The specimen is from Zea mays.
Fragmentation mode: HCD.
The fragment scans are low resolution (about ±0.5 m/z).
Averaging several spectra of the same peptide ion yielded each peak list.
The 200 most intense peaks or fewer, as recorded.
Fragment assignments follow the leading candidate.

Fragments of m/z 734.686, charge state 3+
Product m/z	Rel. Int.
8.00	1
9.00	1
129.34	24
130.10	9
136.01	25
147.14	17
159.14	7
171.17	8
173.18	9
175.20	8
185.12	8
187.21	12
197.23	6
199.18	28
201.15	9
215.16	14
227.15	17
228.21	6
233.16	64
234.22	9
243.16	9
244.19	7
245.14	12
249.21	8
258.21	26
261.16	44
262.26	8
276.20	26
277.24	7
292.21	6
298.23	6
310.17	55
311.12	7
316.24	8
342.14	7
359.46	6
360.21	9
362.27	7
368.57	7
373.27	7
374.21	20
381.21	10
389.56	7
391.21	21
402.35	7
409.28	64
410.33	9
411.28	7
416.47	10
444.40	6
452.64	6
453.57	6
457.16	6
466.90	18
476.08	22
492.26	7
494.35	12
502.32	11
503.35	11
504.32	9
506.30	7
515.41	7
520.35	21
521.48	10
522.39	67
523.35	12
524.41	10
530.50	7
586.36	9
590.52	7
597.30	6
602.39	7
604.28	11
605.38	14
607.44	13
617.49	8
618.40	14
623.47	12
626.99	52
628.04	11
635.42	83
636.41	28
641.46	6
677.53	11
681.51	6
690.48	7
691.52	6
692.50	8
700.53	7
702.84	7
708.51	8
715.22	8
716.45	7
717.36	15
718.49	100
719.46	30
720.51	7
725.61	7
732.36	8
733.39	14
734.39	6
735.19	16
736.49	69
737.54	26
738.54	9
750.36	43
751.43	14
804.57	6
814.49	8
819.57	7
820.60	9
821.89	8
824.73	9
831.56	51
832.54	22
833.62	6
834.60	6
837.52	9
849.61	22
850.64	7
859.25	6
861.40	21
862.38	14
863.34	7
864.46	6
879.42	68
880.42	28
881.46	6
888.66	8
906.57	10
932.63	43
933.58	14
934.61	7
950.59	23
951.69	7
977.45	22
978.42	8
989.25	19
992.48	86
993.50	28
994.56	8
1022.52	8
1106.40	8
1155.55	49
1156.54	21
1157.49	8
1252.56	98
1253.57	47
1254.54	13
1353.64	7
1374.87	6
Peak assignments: y1 +K (147.14) | y2 +E (276.20) | y3 +D (391.21) | y4 +E (520.35) | y6 +DD (750.36) | y7 +E (879.42) | y8 +L (992.48) | y9 +Y (1155.55) | y10 +P (1252.56) | y10^2 (626.99) | y11 +T (1353.64) | b2 +DG (173.18) | b3 +H (310.17) | b4 +V (409.28) | b5 +L (522.39) | b8 +LTI (849.61) | b9 +T (950.59) | b9^2 (476.08) | b16^2 (906.57) | y2-H2O (258.21) | y3-H2O (373.27) | y3-NH3 (374.21) | y4-H2O (502.32) | y6-H2O (732.36) | y7-H2O (861.40) | b3-H2O (292.21) | b8-H2O (831.56) | b9-H2O (932.63) | b9-H2O^2 (466.90) | b10-H2O^2 (515.41) | a5 (494.35) | a6 (607.44) | a7 (708.51) | b6 or y5 (635.42) | y11^2 or y17^3 (677.53) | imm Y (136.01) | b4 M+1 (410.33) | b5 M+1 (523.35) | y6 M+1 (751.43) | b8-H2O M+1 (832.54) | b8 M+1 (850.64) | y7 M+1 (880.42) | b9-H2O M+1 (933.58) | b9 M+1 (951.69) | y8 M+1 (993.50) | y9 M+1 (1156.54) | y10 M+1 (1253.57)
Peptide matches: {"DGHVLLTITPYLEDDEDEK": "99%"}
Elemental formula: C96H148N22O37; Monoisotopic mass: 2201.0376 Da; Share of listed intensity explained: 52%; Order not shown by the fragments: D1-G2, L6-I8